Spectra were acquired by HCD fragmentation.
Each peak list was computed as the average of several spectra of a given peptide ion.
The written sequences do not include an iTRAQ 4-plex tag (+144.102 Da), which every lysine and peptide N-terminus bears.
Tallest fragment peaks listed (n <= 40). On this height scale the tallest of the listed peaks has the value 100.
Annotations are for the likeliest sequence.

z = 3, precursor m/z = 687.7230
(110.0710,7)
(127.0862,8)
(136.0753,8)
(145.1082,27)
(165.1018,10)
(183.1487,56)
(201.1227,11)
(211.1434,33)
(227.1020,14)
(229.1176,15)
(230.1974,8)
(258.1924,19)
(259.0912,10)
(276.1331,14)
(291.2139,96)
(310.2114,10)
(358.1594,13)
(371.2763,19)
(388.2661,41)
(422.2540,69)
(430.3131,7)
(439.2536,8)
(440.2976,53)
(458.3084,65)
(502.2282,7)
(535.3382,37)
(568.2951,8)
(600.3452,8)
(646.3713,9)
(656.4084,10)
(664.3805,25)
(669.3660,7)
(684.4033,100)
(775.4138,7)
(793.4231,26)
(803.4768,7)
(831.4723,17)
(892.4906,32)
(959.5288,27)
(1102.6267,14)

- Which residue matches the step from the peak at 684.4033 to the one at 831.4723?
  Gap 147.0690: phenylalanine (F), residue mass 147.0684.

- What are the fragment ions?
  {"intact tag": 145.1082, "int. PI-CO": 183.1487, "int. LS": 201.1227, "int. PI": 211.1434, "int. PE": 227.1020, "int. VE": 229.1176, "a1": 230.1974, "b1": 258.1924, "int. EE": 259.0912, "int. FQ": 276.1331, "y1": 291.2139, "int. PIV": 310.2114, "int. VEE": 358.1594, "b2": 371.2763, "y2": 422.2540, "a3": 430.3131, "int. PIVE": 439.2536, "b3-H2O": 440.2976, "b3": 458.3084, "int. PEFQ": 502.2282, "y3": 535.3382, "int. PIVEE": 568.2951, "y4-H2O": 646.3713, "a5": 656.4084, "y4": 664.3805, "b5": 684.4033, "y5-H2O": 775.4138, "y5": 793.4231, "a6": 803.4768, "b6": 831.4723, "y6": 892.4906, "b7": 959.5288, "y8": 1102.6267}

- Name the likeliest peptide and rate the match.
  * LLSPEFQPIVEELMK, firm

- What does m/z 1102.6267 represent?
  The ion observed at m/z 1102.6267 is y8. It represents the last 8 residues (PIVEELMK), charge 1+.